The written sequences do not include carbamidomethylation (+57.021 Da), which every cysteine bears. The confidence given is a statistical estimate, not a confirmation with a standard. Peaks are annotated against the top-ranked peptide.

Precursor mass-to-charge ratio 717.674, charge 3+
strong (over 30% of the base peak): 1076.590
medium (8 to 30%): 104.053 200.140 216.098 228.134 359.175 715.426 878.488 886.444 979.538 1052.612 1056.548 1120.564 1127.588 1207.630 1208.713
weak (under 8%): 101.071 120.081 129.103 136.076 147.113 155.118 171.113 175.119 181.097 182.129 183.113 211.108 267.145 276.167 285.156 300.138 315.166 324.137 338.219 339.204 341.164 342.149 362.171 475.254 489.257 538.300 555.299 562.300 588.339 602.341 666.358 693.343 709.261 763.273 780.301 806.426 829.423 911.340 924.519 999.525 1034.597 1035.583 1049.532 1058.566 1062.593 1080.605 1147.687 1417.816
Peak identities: imm(Q) at 101.071, imm(M) at 104.053, imm(F) at 120.081, imm(Y) at 136.076, y1 at 175.119, y4 at 538.300, y5 at 666.358, b6 at 709.261, b7-17 at 763.273, b7 at 780.301, y6 at 829.423, y7 at 886.444, b8 at 911.340, y8 at 999.525, y9 at 1056.548, y10 at 1127.588
Peptide call: FCTDNAAMIAGLGYQYLSR
Posterior probability: 0.99
Elemental formula: C94H143N25O29S2; Monoisotopic mass: 2149.9925 Da; Share of listed intensity explained: 21%; Bonds covered: 11 of 18; Precursor neutral mass: 2150.000 Da
Likely co-fragmented peptide: NLMPTYLLQWR, charge 2, m/z 717.88; its peaks: b2 at 228.134, b3 at 359.175, y3 at 489.257, y4 at 602.341, y5 at 715.426, y6 at 878.488, y7 at 979.538, y8 at 1076.590, y9 at 1207.630

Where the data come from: Recorded for this sample: organism: Treponema phagedenis; material: cell pellet. The protein sample was treated with trypsin for digestion. Instrument | Q Exactive.